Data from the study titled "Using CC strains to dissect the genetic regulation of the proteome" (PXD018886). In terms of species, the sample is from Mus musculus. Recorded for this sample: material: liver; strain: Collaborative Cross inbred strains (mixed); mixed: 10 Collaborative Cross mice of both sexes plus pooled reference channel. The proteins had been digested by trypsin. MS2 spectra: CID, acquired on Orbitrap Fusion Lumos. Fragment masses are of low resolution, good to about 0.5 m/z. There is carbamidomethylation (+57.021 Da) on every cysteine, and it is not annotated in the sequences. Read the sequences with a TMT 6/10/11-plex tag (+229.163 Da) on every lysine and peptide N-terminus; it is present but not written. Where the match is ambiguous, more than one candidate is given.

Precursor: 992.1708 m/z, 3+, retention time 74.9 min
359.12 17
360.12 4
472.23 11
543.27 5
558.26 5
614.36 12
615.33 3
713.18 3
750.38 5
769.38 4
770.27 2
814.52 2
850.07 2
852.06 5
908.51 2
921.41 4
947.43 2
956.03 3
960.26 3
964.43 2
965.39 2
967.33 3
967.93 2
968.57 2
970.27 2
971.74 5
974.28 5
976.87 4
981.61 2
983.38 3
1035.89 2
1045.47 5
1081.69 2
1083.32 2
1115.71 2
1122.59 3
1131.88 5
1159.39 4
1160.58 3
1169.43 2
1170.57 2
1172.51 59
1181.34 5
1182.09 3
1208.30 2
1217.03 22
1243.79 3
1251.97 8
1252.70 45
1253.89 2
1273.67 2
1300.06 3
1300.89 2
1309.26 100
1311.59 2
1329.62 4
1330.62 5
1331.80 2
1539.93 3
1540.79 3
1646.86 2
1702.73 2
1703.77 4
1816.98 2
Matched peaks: 359.12 (y3 +PSR); 472.23 (y4 +L); 543.27 (y5 +A); 614.36 (y6 +A); 1159.39 (y11); 558.26 (b3 +TLN); 769.38 (b5 +PN); 1169.43 (b9); 1329.62 (b10 +C); 1702.73 (b13 +PLY); 852.06 (b13(2+)); 908.51 (b14(2+) +L); 1217.03 (b20(2+)); 1251.97 (b21(2+) +A); 1311.59 (b10-18); 1122.59 (b18-18(2+)); 1172.51 (b19-18(2+)); 360.12 (y3 M+1); 615.33 (y6 M+1); 770.27 (b5 M+1); 1170.57 (b9 M+1)
Peptide call: TLNPNPTDSCPLYLNCATVAALPSR
Confidence: strong
Also possible: n/a
Mods: only the fixed ones | Elemental formula: C125[13C]4H209N34[15N]O41S2 | Precursor mass error: +0.5 ppm | Intensity explained: 40% | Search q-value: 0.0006 | Source protein: Probable aminopeptidase NPEPL1 (Npepl1, Q6NSR8) | Position in protein: 58-82 | Precursor neutral mass: 2973.491 Da